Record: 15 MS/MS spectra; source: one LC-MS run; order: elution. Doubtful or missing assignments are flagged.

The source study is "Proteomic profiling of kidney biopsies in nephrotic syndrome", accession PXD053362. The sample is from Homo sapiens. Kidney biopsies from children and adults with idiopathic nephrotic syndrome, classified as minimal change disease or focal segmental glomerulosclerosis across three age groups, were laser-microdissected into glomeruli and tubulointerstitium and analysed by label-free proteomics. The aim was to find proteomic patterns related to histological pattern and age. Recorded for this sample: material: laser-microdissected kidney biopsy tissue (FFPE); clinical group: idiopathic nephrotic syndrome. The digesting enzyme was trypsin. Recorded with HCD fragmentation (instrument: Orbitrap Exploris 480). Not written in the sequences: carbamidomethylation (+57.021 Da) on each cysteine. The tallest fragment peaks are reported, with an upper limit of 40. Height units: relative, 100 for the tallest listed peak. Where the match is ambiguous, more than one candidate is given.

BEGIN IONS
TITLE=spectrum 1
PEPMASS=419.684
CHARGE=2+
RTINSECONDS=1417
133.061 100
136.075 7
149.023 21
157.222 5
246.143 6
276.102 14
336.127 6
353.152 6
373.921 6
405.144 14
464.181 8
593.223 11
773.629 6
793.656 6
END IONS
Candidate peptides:
* STM[Oxidation]QELN - 0.99
Calculated monoisotopic mass: 837.3538 Da
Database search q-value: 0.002
Protein match: Keratin, type I cytoskeletal 9 (KRT9, P35527)
Protein positions: 155-161
Species: Homo sapiens
Precursor neutral mass: 837.353 Da
What each peak is:
- y1, 133.061
- y2, 246.143
- b4, 464.181
- b5, 593.223
- int M[Oxidation]Q, 276.102
- int M[Oxidation]QE, 405.144

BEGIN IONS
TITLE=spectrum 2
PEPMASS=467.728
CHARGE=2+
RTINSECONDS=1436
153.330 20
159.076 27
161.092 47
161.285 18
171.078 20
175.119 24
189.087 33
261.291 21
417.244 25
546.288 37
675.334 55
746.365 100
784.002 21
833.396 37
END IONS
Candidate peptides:
* TSAEELER - 0.99
Calculated monoisotopic mass: 933.4403 Da
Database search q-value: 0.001
Precursor neutral mass: 933.441 Da
What each peak is:
- y1, 175.119
- y3, 417.244
- y4, 546.288
- y5, 675.334
- y6, 746.365
- y7, 833.396
- b2, 189.087
- b2-H2O, 171.078
- a2, 161.092
- int SA, 159.076

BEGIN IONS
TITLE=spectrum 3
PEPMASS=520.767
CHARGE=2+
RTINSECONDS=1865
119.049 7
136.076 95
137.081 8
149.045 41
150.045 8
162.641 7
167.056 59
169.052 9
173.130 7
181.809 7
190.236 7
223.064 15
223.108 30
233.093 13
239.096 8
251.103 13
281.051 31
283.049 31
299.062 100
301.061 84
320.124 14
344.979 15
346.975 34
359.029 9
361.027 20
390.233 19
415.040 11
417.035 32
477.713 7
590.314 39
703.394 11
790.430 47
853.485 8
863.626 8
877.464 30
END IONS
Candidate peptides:
* YSSLAEAASK[Methyl] - 0.25
* YSSLAE[Methyl]AASK - 0.05
* anything else - 0.70
Positional isomers that this scan does not fully resolve.
Precursor neutral mass: 1039.519 Da
What each peak is, assuming the first:
- y4, 390.233
- y6, 590.314
- y7, 703.394
- y8, 790.430
- y9, 877.464
- b2, 251.103
- b2-H2O, 233.093
- b3-H2O, 320.124
- a2, 223.108
- imm. Y, 136.076
- imm. Y iso1, 137.081

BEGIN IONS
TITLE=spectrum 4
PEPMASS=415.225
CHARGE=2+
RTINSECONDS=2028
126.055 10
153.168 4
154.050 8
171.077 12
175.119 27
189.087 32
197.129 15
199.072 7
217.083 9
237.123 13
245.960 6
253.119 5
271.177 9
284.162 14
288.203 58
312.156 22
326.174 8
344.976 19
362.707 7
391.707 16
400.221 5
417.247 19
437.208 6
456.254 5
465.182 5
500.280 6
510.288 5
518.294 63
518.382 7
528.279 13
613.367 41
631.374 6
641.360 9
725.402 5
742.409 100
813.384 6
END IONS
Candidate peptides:
* SE[Dehydrated]ITELR - 0.20
* SEIT[Dehydrated]ELR - 0.15
* S[Dehydrated]EITELR - 0.05
* anything else - 0.60
Positional isomers that this scan does not fully resolve.
Precursor neutral mass: 828.435 Da
What each peak is, assuming the first:
- y1, 175.119
- y2, 288.203
- y3, 417.247
- y4, 518.294
- y5, 631.374
- y6, 742.409
- b2, 199.072
- b3, 312.156
- y2-NH3, 271.177
- y3-NH3, 400.221
- y4-H2O, 500.280
- y5-H2O, 613.367
- y6-H2O++, 362.707
- a2, 171.077
- a3, 284.162
- int E[Dehydrated]IT, 326.174

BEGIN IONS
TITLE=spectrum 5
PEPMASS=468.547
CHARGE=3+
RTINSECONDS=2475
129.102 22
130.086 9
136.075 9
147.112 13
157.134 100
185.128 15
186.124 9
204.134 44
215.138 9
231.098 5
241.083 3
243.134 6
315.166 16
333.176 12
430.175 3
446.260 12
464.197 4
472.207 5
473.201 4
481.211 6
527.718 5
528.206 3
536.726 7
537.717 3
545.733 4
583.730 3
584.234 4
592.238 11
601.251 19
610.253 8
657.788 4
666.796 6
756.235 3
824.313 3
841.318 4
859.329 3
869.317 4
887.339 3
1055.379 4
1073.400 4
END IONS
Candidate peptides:
* ALEESNYELEGK with a sodium ion in place of a proton (+21.982 Da) (unlocalised) - 0.90
Protein match: Keratin, type I cytoskeletal 10 (KRT10, P13645)
Protein positions: 166-177
Species: Homo sapiens
Precursor neutral mass: 1402.619 Da
What each peak is:
- y1, 147.112
- y2, 204.134
- y3, 333.176
- y4, 446.260
- y9++, 545.733
- y10++, 610.253
- y11++, 666.796
- b2, 185.128
- y1-H2O, 129.102
- y1-NH3, 130.086
- y2-H2O, 186.124
- y3-H2O, 315.166
- y9-H2O++, 536.726
- y10-H2O++, 601.251
- y11-H2O++, 657.788
- a2, 157.134
- int LE-CO, 215.138
- int LE, 243.134
- imm. Y, 136.075

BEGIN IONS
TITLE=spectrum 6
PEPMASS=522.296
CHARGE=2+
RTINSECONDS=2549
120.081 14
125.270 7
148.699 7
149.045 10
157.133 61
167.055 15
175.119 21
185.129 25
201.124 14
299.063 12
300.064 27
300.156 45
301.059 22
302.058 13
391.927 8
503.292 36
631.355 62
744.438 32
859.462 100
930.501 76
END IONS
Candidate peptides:
* IADLQSQLR - 0.99
Calculated monoisotopic mass: 1042.5771 Da
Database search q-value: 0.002
Protein match: Laminin subunit alpha-5 (LAMA5, O15230)
Protein positions: 2212-2220
Species: Homo sapiens
Precursor neutral mass: 1042.577 Da
What each peak is:
- y1, 175.119
- y4, 503.292
- y5, 631.355
- y6, 744.438
- y7, 859.462
- y8, 930.501
- b2, 185.129
- b3, 300.156
- a2, 157.133

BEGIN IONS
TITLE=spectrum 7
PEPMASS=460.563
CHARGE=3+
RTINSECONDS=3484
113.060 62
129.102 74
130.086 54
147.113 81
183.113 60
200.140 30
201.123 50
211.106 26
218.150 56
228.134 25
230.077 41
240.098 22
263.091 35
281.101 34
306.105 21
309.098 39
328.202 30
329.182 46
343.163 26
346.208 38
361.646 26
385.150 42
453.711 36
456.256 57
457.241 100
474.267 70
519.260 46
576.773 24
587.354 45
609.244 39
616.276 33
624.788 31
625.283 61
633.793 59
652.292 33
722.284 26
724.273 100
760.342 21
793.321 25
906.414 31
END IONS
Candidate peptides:
* LNDLEDALQQAK, carrying a sodium ion in place of a proton (+21.982 Da) at an undetermined site - 0.90
Protein match: Keratin, type II cytoskeletal 1 (KRT1, P04264)
Protein positions: 444-455
Species: Homo sapiens
Precursor neutral mass: 1378.667 Da
What each peak is:
- y1, 147.113
- y2, 218.150
- y3, 346.208
- y4, 474.267
- y5, 587.354
- y9++, 519.260
- y10++, 576.773
- y11++, 633.793
- b2, 228.134
- b3, 343.163
- b6, 722.284
- b7, 793.321
- b8, 906.414
- y1-H2O, 129.102
- y1-NH3, 130.086
- y2-NH3, 201.123
- y3-NH3, 329.182
- y4-H2O, 456.256
- y4-NH3, 457.241
- y8-H2O++, 453.711
- y11-H2O++, 624.788
- y11-NH3++, 625.283
- b2-NH3, 211.106
- a2, 200.140
- int ND, 230.077

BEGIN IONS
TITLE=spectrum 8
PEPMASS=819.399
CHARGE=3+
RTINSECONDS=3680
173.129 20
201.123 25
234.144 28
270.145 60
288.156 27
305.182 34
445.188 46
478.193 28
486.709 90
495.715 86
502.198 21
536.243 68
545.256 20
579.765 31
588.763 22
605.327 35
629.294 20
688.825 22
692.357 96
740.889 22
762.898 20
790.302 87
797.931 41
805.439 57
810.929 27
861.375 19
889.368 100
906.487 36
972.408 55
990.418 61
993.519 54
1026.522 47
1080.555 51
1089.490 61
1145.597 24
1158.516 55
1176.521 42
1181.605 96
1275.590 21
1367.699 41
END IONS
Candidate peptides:
* M[Oxidation]SGD[Dehydrated]LSSNVTVSVTSSTISSNVASK - 0.40
* M[Oxidation]S[Dehydrated]GDLSSNVTVSVTSSTISSNVASK - 0.20
* M[Oxidation]SGDLS[Dehydrated]SNVTVSVTSSTISSNVASK - 0.15
* M[Oxidation]SGDLSS[Dehydrated]NVTVSVTSSTISSNVASK - 0.15
* anything else - 0.10
Positional isomers that this scan does not fully resolve.
Protein match: Keratin, type II cytoskeletal 2 epidermal (KRT2, P35908)
Protein positions: 491-515
Species: Homo sapiens
Precursor neutral mass: 2455.175 Da
What each peak is, assuming the first:
- y2, 234.144
- y3, 305.182
- y6, 605.327
- y7, 692.357
- y8, 805.439
- y9, 906.487
- y10, 993.519
- y11, 1080.555
- y12, 1181.605
- y14, 1367.699
- b5, 502.198
- b8, 790.302
- b9, 889.368
- b10, 990.418
- b11, 1089.490
- b12, 1176.521
- b13, 1275.590
- y3-NH3, 288.156
- b10-H2O, 972.408
- b12-H2O, 1158.516
- a9, 861.375
- int LS-CO, 173.129
- int LS, 201.123

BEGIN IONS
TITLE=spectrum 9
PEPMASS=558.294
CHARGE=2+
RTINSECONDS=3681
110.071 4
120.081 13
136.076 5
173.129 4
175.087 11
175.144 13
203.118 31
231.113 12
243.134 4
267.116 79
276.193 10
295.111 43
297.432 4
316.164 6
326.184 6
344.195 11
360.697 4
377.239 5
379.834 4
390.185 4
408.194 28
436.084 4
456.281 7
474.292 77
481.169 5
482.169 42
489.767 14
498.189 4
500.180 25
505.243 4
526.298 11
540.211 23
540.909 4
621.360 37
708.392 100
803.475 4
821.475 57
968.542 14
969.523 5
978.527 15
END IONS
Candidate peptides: not identified
Precursor neutral mass: 1114.573 Da

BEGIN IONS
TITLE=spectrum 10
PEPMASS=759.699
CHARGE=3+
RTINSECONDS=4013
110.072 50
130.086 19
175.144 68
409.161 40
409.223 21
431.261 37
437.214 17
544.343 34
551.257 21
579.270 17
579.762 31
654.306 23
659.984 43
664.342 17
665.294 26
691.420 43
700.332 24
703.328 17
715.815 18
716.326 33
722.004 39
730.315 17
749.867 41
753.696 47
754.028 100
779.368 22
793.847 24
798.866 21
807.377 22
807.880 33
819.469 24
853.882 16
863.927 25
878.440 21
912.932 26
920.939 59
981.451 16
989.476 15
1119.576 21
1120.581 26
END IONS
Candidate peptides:
* GIHMQGLGCDEM[Oxidation]LQGFAVAVK - 0.20
* GIHM[Oxidation]QGLGCDEMLQGFAVAVK - 0.20
* anything else - 0.60
Positional isomers that this scan does not fully resolve.
Precursor neutral mass: 2276.075 Da
What each peak is, assuming the first:
- y7, 691.420
- y8, 819.469
- b14++, 793.847
- y1-NH3, 130.086
- parent-H2O+++, 753.696
- parent-NH3+++, 754.028
- imm. H, 110.072

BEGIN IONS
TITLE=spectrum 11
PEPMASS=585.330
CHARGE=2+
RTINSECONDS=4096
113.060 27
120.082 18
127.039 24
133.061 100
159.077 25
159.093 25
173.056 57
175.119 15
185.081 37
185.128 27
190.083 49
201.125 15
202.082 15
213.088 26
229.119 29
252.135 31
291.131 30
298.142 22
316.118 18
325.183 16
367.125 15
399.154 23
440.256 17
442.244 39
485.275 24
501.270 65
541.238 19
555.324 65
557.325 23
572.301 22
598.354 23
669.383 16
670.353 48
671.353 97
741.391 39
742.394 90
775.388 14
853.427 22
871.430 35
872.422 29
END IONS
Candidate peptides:
* LALSNVAPLTGN - 0.99
Calculated monoisotopic mass: 1168.6452 Da
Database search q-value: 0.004
Protein match: Laminin subunit alpha-5 (LAMA5, O15230)
Protein positions: 3135-3146
Species: Homo sapiens
Precursor neutral mass: 1168.645 Da
What each peak is:
- y1, 133.061
- y2, 190.083
- y3, 291.131
- y5, 501.270
- y6, 572.301
- b2, 185.128
- b6, 598.354
- b7, 669.383
- y2-NH3, 173.056

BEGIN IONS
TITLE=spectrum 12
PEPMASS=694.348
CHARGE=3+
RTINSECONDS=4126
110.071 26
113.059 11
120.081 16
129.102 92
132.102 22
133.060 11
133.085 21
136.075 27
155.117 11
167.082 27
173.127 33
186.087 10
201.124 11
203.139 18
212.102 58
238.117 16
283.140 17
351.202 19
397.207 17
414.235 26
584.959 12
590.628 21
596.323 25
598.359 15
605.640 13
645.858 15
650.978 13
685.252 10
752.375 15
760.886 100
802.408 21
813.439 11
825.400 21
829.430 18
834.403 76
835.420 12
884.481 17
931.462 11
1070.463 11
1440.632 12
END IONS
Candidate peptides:
* KVADALTNAVAHVDDM[Oxidation]PNAL - 0.95
Calculated monoisotopic mass: 2080.0259 Da
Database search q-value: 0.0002
Protein match: Hemoglobin subunit alpha (HBA1, P69905)
Protein positions: 62-81
Species: Homo sapiens
Precursor neutral mass: 2080.022 Da
What each peak is:
- y1, 132.102
- y2, 203.139
- b4, 414.235
- b6, 598.359
- b8, 813.439
- b9, 884.481
- b12++, 596.323
- b13++, 645.858
- b15++, 760.886
- b16++, 834.403
- b4-NH3, 397.207
- b15-NH3++, 752.375
- b16-H2O++, 825.400
- int NA, 186.087
- int PN, 212.102
- int PNA, 283.140
- imm. H, 110.071

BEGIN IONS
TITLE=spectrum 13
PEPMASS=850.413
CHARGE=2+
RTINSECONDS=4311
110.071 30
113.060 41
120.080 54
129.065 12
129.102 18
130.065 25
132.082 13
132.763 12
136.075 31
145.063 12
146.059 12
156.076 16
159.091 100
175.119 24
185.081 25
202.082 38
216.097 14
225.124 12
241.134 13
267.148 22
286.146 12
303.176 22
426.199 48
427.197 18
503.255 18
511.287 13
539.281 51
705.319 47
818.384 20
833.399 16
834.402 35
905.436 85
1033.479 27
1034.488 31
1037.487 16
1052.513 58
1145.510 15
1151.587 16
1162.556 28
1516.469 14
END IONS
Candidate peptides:
* QISNLQ[Ammonia-loss]QSISDAEQR - 0.50
* QISN[Ammonia-loss]LQQSISDAEQR - 0.15
* anything else - 0.35
Positional isomers that this scan does not fully resolve.
Precursor neutral mass: 1698.811 Da
What each peak is, assuming the first:
- y1, 175.119
- y2, 303.176
- y4, 503.255
- y6, 705.319
- y8, 905.436
- y9, 1033.479
- y2-NH3, 286.146
- b2-NH3, 225.124
- b4-NH3, 426.199
- b5-NH3, 539.281
- y9 iso1, 1034.488

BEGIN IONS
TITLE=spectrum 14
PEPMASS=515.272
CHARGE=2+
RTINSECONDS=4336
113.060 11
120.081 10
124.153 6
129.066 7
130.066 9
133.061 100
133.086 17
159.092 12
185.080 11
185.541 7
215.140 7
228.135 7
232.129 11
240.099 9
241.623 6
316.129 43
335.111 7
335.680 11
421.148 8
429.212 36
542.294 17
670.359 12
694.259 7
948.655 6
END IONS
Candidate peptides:
* WELLQQVN - 0.99
Calculated monoisotopic mass: 1028.5291 Da
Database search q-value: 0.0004
Protein match: Keratin, type II cytoskeletal 1b (KRT77, Q7Z794)
Protein positions: 196-203
Species: Homo sapiens
Precursor neutral mass: 1028.529 Da
What each peak is:
- y1, 133.061
- y2, 232.129
- b2, 316.129
- b3, 429.212
- b4, 542.294
- b5, 670.359
- int QV, 228.135
- imm. W, 159.092

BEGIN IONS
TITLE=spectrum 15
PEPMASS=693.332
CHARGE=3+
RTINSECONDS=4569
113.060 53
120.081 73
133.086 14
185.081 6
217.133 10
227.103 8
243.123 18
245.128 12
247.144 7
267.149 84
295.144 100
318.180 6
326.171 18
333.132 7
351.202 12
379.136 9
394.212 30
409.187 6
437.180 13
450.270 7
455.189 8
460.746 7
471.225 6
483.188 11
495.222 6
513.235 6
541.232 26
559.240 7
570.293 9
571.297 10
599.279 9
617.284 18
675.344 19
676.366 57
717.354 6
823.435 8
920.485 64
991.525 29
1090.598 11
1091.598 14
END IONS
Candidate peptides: no reliable match
Precursor neutral mass: 2076.974 Da